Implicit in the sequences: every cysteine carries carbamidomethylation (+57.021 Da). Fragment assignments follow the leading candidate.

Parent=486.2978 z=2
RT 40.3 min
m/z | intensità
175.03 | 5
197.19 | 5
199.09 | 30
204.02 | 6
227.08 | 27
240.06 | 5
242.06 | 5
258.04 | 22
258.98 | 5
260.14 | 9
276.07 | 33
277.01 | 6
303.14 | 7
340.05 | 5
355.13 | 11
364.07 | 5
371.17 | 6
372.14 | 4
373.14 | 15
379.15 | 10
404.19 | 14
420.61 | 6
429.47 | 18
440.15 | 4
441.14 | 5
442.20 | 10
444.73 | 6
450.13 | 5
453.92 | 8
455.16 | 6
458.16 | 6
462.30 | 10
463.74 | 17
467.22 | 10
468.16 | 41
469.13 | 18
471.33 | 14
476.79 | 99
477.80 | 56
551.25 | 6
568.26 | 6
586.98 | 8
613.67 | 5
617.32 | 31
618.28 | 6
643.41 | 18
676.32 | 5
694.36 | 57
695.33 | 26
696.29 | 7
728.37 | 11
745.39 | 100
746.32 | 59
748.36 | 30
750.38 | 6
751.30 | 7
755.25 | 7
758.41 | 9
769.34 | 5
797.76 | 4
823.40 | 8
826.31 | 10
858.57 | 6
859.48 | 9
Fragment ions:
m/z 199.09: a2
m/z 204.02: y2
m/z 227.08: b2
m/z 303.14: y3
m/z 355.13: b3
m/z 373.14: y7^2
m/z 404.19: y4
m/z 551.25: b5-NH3
m/z 568.26: b5
m/z 617.32: y6
m/z 618.28: y6 isotope
m/z 728.37: y7-NH3
m/z 745.39: y7
m/z 746.32: y7 isotope
m/z 750.38: b7-H2O
m/z 751.30: b7-NH3
m/z 858.57: y8
ID: IIQNVTVGK
Estimated confidence: 0.99
Intensity explained: 34%
Cleavages seen: 6 of 8
Source protein: UDP-perosamine 4-acetyltransferase (HNR31_001404, A0A7V9Z5W1)
Protein's organism: Thermaerobacillus caldiproteolyticus
Observed mass: 970.581 Da

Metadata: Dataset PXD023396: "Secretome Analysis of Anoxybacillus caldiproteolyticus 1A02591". Taxon: Thermaerobacillus caldiproteolyticus. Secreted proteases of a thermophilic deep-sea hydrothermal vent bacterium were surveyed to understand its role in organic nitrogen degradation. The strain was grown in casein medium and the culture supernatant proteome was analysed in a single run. Conditions of this sample: strain: 1A02591; material: culture supernatant (secretome); medium: casein medium (0.3% casein, 0.2% yeast extract, artificial seawater, pH 7.5); time: 12 h growth at 55°C; extract: TCA/acetone precipitated proteins, trypsin digest; genome: JAEILW000000000. The digest was prepared with trypsin. Spectra from LTQ Orbitrap Elite, fragmentation method CID. The fragment scans are low resolution (about ±0.5 m/z).